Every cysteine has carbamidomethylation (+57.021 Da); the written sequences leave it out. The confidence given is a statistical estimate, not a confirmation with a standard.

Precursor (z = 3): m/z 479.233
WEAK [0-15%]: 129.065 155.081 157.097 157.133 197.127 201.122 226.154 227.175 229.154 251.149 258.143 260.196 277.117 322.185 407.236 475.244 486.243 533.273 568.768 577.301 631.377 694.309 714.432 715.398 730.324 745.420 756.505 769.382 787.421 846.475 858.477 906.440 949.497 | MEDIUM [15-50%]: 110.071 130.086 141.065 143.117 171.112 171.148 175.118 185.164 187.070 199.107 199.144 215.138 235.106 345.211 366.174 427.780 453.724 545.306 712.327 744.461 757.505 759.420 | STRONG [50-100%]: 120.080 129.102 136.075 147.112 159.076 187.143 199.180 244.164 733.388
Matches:
1) DALTEHFNTYPK (99%)
Modifications: none
Calculated monoisotopic mass: 1434.6779 Da
Share of listed intensity explained: 38%
Backbone bonds with an ion: 6 of 11
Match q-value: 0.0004
Precursor neutral mass: 1434.677 Da
Fragment assignments: 147.112 y1+, 244.164 y2+, 769.382 y6+, 906.440 y7+, 453.724 y7++, 568.768 y9++, 187.070 b2+, 129.102 y1-H2O+, 130.086 y1-NH3+, 226.154 y2-H2O+, 159.076 a2+, 110.071 Imm-H, 120.080 Imm-F, 136.075 Imm-Y

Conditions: Sample conditions: organism: human gut metagenome; material: feces (ex vivo cultured gut microbiota). Proteins were digested with trypsin. MS instrument: Orbitrap Exploris 480 | fragmentation: HCD.